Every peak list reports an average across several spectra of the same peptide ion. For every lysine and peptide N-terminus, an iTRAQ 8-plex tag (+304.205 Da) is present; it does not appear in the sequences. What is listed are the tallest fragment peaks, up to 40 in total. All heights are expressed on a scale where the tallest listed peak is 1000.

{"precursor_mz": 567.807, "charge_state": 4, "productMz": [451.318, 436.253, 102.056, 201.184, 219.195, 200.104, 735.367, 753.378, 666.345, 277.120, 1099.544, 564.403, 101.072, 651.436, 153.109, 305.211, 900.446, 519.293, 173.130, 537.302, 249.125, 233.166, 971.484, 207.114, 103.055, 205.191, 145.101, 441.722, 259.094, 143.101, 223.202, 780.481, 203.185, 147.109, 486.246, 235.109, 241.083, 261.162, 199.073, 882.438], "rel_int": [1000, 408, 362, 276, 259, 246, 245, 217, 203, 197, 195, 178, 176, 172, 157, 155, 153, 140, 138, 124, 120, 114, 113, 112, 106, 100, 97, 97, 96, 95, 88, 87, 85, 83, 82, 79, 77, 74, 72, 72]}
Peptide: MTESFAQLFEESLK
How sure: 0.99
Mods: only the fixed ones
Intensity explained: 75%
Cleavages seen: 11 of 13
Protein: Small ribosomal subunit protein bS1 (rpsA, P0AG67)
Location: 1-14
Order not shown by the fragments: L8-E10
Marked peaks: 101.07 Q immonium, 102.06 E immonium, 200.10 internal-AQ, 207.11 internal-SF-CO, 233.17 internal-LF-CO, 235.11 internal-SF, 241.08 internal-EE-H2O, 249.13 internal-FE-CO, 259.09 internal-EE, 261.16 internal-LF, 277.12 internal-FE, 305.21 tag ion, 436.25 b1+, 451.32 y1+, 519.29 b2-H2O+, 537.30 b2+, 564.40 y2+, 651.44 y3+, 666.35 b3+, 735.37 b4-H2O+, 753.38 b4+, 780.48 y4+, 882.44 b5-H2O+, 900.45 b5+, 971.48 b6+, 1099.54 b7+

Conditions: The sample originates from Escherichia coli. Ions fragmented via HCD.